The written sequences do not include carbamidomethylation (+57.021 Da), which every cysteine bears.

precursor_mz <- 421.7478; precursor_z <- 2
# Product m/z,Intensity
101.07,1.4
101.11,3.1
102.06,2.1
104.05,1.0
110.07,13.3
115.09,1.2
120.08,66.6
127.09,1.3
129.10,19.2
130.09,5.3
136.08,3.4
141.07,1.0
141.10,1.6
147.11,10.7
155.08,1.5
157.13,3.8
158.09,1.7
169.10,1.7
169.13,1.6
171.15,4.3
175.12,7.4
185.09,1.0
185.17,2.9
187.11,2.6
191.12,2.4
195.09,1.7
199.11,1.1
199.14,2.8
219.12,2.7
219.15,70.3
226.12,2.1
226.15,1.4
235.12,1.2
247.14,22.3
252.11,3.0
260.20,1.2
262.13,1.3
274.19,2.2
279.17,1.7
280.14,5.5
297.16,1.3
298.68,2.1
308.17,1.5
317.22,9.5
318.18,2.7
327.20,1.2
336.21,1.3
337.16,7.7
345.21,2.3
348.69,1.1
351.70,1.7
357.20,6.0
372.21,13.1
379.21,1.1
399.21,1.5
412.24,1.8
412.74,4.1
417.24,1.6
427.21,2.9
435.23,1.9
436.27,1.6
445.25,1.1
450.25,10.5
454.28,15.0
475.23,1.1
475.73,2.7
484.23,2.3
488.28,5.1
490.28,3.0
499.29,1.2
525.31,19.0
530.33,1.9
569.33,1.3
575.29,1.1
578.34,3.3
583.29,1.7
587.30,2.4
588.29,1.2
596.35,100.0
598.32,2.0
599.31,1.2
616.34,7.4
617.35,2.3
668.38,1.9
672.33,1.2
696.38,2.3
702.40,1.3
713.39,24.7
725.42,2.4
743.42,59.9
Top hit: VFAAHGLK
Confidence: 0.99
PTMs: none | Calculated monoisotopic mass: 841.4810 Da | Explained intensity: 74% | Cleavages seen: 7 of 7 | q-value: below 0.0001 | Precursor neutral mass: 841.481 Da
Assignments: y1 = 147.11 | y2 = 260.20 | y3 = 317.22 | y4 = 454.28 | y5 = 525.31 | y6 = 596.35 | y6++ = 298.68 | y7 = 743.42 | y7++ = 372.21 | b2 = 247.14 | b3 = 318.18 | b6 = 583.29 | b7 = 696.38 | b7++ = 348.69 | y1-H2O = 129.10 | y1-NH3 = 130.09 | y4-H2O = 436.27 | a2 = 219.15 | p-H2O++ = 412.74 | int HG = 195.09 | int AAH = 280.14 | int HGL = 308.17 | int AAHG = 337.16 | int AHGL = 379.21 | int FAAH = 427.21 | immonium K = 101.11 | immonium H = 110.07 | immonium F = 120.08

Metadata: The protease used was trypsin. Run on Orbitrap Exploris 480, fragmented with HCD.